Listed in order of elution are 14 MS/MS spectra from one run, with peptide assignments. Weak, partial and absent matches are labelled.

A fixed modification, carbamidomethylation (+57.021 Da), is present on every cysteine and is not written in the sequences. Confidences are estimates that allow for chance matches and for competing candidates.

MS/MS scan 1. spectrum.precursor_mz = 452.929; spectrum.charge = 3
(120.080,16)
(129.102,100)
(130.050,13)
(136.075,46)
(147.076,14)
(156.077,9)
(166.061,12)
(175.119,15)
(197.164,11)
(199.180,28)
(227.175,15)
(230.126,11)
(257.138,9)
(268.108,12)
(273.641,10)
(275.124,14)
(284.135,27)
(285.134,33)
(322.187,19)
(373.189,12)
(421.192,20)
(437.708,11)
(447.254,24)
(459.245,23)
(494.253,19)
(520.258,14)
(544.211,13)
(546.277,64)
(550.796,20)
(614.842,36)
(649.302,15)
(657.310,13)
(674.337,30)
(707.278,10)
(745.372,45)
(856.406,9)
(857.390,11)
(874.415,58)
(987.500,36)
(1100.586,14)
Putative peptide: KKLLEAQSHFR
Estimated confidence: 0.99
Other candidates: none close
PTMs: none | Intensity explained: 75% | Neutral mass: 1355.765 Da
Identified fragments: F immonium 120.08, b2(2+) 129.10, y1 175.12, int LL-CO 199.18, int LL 227.18, y3(2+) 230.13, int HF-CO 257.14, y4(2+) 273.64, int HF 285.13, y2 322.19, y6(2+) 373.19, y7(2+) 437.71, prec-NH3(3+) 447.25, y3 459.25, y8(2+) 494.25, y4 546.28, y9(2+) 550.80, y10(2+) 614.84, y5-NH3 657.31, y5 674.34, y6 745.37, y7-H2O 856.41, y7-NH3 857.39, y7 874.42, y8 987.50, y9 1100.59

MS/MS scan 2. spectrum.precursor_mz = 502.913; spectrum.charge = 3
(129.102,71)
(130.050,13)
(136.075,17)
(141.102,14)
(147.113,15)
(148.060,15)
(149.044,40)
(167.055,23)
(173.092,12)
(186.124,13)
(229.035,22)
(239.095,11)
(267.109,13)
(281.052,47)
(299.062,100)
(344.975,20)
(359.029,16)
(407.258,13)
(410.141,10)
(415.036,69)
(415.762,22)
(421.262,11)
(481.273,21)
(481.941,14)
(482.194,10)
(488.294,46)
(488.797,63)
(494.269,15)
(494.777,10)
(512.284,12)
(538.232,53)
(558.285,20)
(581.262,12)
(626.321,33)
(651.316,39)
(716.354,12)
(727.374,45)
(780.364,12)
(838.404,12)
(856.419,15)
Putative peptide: KM[Oxidation]FDLETNEHVK
Estimated confidence: 0.99
Other candidates: none close
PTMs: oxidation on M2 | Intensity explained: 32% | Neutral mass: 1505.717 Da
Identified fragments: y1-H2O 129.10, y1 147.11, int M[Oxidation]FD 410.14, y4-H2O 494.27, y4 512.28, b4 538.23, y5 626.32, b5 651.32, y6 727.37, b6 780.36, y7-H2O 838.40, y7 856.42

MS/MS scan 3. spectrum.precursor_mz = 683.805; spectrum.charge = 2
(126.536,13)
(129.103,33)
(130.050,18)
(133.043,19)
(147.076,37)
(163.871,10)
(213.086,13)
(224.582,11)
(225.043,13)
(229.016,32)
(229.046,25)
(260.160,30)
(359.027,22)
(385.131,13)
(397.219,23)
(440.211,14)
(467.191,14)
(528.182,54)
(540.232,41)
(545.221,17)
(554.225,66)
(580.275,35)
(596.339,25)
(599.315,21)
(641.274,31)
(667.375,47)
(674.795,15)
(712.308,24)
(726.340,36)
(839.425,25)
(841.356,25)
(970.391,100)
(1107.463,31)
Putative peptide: [Acetyl]-TSCHIAEEHIQ
Estimated confidence: 0.99
Other candidates: none close
PTMs: acetylation on the N-terminus | Intensity explained: 60% | Neutral mass: 1365.595 Da
Identified fragments: y1-NH3 130.05, C(cam) immonium 133.04, y1 147.08, b2-H2O 213.09, y2 260.16, int SCH 385.13, y3 397.22, int AEEH 467.19, b4 528.18, b9-H2O(2+) 545.22, b9(2+) 554.23, b5 641.27, prec-H2O(2+) 674.80, b6 712.31, y6 726.34, y7 839.43, b7 841.36, b8 970.39

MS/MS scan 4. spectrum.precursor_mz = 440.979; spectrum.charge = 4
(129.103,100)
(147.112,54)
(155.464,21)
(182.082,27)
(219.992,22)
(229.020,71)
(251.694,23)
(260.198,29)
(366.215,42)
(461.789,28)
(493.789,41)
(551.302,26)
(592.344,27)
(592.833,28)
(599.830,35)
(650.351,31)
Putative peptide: KEM[Oxidation]GTPDVRIDTRLN
Estimated confidence: 0.90
Other candidates: none close
PTMs: oxidation on M3 | Intensity explained: 22% | Neutral mass: 1759.887 Da
Identified fragments: y8(2+) 493.79, y9(2+) 551.30, y10(2+) 599.83, y11(2+) 650.35

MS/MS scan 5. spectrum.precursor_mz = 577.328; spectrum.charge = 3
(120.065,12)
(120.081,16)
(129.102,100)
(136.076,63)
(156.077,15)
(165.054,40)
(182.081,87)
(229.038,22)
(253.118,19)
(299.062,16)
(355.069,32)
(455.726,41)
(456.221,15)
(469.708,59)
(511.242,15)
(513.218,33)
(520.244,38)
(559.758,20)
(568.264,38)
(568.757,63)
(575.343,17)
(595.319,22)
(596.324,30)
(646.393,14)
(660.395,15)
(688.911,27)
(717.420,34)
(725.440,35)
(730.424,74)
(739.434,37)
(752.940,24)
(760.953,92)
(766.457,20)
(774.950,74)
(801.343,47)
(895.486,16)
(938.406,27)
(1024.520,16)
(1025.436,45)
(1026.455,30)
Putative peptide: KRPLGVDVQRGIGTAY
Estimated confidence: 0.90
Other candidates: none close
PTMs: none | Intensity explained: 30% | Neutral mass: 1728.962 Da
Identified fragments: Y immonium 136.08, y1 182.08, y2 253.12, b10(2+) 575.34, b12(2+) 660.40, b13(2+) 688.91, b14-H2O(2+) 730.42, b14(2+) 739.43, b7 766.46, b15(2+) 774.95

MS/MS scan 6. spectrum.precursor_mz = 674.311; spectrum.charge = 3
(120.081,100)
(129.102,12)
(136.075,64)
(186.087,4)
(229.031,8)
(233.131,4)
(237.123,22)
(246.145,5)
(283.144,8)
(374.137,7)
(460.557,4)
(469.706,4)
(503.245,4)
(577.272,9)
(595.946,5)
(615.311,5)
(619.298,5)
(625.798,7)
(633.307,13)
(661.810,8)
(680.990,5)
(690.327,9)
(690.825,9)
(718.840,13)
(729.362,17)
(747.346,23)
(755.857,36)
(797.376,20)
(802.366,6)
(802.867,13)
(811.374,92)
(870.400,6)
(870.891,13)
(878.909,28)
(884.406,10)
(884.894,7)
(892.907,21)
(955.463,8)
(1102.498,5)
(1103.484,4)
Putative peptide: KGGNFGGRSSGPYGGGGQYFA
Estimated confidence: 0.90
Other candidates: none close
PTMs: none | Intensity explained: 62% | Neutral mass: 2019.911 Da
Identified fragments: F immonium 120.08, Y immonium 136.08, int GQ 186.09, y2 237.12, b11(2+) 503.25, b13(2+) 633.31, b14(2+) 661.81, b15(2+) 690.33, b15(2+) iso1 690.83, b16(2+) 718.84, b17(2+) 747.35, b18-H2O(2+) 802.37, b18-NH3(2+) 802.87, b18(2+) 811.37, b19(2+) 892.91

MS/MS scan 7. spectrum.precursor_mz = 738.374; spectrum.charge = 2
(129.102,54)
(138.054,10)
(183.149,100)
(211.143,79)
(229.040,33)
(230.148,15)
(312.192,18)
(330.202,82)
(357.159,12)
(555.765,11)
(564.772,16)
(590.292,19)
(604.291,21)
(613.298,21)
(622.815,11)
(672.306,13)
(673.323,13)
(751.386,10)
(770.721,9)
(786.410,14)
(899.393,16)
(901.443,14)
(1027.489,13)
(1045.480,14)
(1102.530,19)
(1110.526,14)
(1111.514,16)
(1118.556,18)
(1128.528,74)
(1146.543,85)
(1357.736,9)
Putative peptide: KTPVCSIDGSTPIT
Estimated confidence: 0.90
Other candidates: none close
PTMs: only the fixed ones | Intensity explained: 68% | Neutral mass: 1474.733 Da
Identified fragments: int PI-CO 183.15, int PI 211.14, b2 230.15, y3-H2O 312.19, y3 330.20, int PVC 357.16, b11-H2O(2+) 564.77, b12-H2O(2+) 613.30, y7-H2O 672.31, b6 673.32, b7 786.41, b8 901.44, b10-H2O 1027.49, b10 1045.48, b11-H2O 1128.53, b11 1146.54

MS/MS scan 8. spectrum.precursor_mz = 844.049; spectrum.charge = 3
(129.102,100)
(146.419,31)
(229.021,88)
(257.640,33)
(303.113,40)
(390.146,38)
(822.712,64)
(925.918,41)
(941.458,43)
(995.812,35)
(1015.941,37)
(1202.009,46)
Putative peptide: KEELYQNLTREQADYCVSHM[Oxidation]
Estimated confidence: 0.60
Other candidates: none close
Neutral mass: 2529.125 Da
Identified fragments: y2 303.11, y3 390.15, prec-CH4SO(3+) 822.71, b15(2+) 941.46, y16(2+) 1015.94

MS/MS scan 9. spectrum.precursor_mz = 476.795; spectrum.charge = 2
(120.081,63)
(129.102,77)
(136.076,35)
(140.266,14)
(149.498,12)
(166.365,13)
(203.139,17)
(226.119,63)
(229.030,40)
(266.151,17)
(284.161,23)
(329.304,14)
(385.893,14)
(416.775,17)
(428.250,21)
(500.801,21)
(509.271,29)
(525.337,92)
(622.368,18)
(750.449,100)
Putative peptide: KLPSVPQIA
Estimated confidence: 0.90
Other candidates: none close
PTMs: none | Intensity explained: 43% | Neutral mass: 951.575 Da
Identified fragments: y2 203.14, int PSV-H2O 266.15, int PSV 284.16, y4 428.25, int PSVPQ 509.27, b5 525.34, b7 750.45

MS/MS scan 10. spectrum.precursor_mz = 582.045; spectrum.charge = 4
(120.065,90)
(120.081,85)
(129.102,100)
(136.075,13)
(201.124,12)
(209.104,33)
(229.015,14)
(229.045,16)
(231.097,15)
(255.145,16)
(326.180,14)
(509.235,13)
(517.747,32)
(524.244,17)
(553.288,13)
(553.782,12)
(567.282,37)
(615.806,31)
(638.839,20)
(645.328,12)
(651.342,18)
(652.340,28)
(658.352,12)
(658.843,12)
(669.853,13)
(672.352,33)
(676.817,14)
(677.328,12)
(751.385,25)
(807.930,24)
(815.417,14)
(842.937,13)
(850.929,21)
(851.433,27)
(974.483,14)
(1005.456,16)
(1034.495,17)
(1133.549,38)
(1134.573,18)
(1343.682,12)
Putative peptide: KAAFERESDVPLKTEEFEVT
Estimated confidence: 0.90
Other candidates: none close
PTMs: none | Intensity explained: 48% | Neutral mass: 2324.151 Da
Identified fragments: y1 120.07, F immonium 120.08, y2-H2O 201.12, int TE 231.10, b9-NH3(2+) 509.24, b9(2+) 517.75, b10(2+) 567.28, b11(2+) 615.81, b12(2+) 672.35, b7-NH3 815.42, b15-NH3(2+) 842.94, b15(2+) 851.43, b9 1034.50, b10 1133.55, b12 1343.68

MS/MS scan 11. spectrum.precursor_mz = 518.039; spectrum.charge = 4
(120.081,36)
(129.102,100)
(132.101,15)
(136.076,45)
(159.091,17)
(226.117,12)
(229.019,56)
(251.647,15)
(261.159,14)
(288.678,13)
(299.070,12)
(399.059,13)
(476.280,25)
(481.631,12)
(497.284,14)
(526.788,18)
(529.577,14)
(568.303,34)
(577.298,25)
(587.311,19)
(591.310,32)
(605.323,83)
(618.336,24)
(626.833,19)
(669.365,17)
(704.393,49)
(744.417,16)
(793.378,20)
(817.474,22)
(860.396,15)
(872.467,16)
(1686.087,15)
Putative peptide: KFLSDPQVHTVLVERSTL
Estimated confidence: 0.90
Other candidates: none close
PTMs: none | Intensity explained: 46% | Neutral mass: 2068.127 Da
Identified fragments: F immonium 120.08, y1 132.10, int PQ 226.12, int FL 261.16, b4 476.28, b10-H2O(2+) 568.30, b10(2+) 577.30, y5-H2O 587.31, b5 591.31, y5 605.32, b11(2+) 626.83, y6 704.39, y7 817.47

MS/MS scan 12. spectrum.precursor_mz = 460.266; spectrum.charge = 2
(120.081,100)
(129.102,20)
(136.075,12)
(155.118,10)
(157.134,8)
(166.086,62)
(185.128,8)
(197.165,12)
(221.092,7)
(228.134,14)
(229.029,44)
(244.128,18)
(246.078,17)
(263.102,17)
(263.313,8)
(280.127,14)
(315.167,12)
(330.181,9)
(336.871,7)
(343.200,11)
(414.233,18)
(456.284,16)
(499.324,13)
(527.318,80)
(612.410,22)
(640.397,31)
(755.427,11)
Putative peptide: KDVIALNF
Estimated confidence: 0.99
Other candidates: none close
PTMs: none | Intensity explained: 69% | Neutral mass: 918.517 Da
Identified fragments: F immonium 120.08, int IA-CO 157.13, y1 166.09, int IA 185.13, int LN 228.13, b2 244.13, y2-NH3 263.10, y2 280.13, b3 343.20, b4 456.28, a5 499.32, b5 527.32, a6 612.41, b6 640.40

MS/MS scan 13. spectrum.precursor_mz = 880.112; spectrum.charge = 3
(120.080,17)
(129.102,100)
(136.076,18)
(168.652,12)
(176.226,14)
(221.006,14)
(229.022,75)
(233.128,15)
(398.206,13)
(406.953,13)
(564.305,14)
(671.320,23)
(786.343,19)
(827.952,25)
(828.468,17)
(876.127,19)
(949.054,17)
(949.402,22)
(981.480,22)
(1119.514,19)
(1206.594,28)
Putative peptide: KVPYSELGGKTLVM[Oxidation]AVYDFDRFS
Estimated confidence: 0.60
Other candidates: none close
Neutral mass: 2637.314 Da
Identified fragments: F immonium 120.08, Y immonium 136.08, y5 671.32, y6 786.34, y7 949.40, y9 1119.51

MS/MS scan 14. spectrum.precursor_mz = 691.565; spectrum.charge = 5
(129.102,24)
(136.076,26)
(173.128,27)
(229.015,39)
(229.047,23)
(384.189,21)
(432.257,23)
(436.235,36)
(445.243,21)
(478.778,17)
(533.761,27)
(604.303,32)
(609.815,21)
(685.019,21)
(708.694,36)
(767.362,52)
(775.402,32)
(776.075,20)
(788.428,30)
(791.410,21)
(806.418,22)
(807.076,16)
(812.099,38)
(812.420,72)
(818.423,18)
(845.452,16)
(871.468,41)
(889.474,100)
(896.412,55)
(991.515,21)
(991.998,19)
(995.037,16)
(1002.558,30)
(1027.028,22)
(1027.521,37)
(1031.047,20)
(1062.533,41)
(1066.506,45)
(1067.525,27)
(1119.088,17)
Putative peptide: KPVVYSNTIQSLAAIVRAM[Oxidation]DTLGIEYGDKER
Estimated confidence: 0.90
Other candidates: none close
PTMs: oxidation on M19 | Intensity explained: 63% | Neutral mass: 3452.789 Da
Identified fragments: Y immonium 136.08, y6(2+) 384.19, y3 432.26, b8-H2O(2+) 436.24, b8(2+) 445.24, y9(2+) 533.76, y5 604.30, y18(3+) 685.02, y19(3+) 708.69, y6 767.36, y21(3+) 775.40, b7 788.43, b8-H2O 871.47, b8 889.47, y7 896.41, y17(2+) 991.52, b9 1002.56, y18(2+) 1027.03, y18(2+) iso1 1027.52, y19(2+) 1062.53, y9 1066.51, y20(2+) 1119.09

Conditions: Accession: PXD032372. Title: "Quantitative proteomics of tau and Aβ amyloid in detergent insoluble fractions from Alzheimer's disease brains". Material from Homo sapiens was analysed. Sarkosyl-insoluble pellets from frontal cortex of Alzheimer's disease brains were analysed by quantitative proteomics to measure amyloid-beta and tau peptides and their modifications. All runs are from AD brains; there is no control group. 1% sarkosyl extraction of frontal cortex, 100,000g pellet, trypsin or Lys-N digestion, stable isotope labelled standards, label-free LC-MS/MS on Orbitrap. Proteins were digested with Lys-N. Mass spectrometer Orbitrap Eclipse, fragmentation HCD.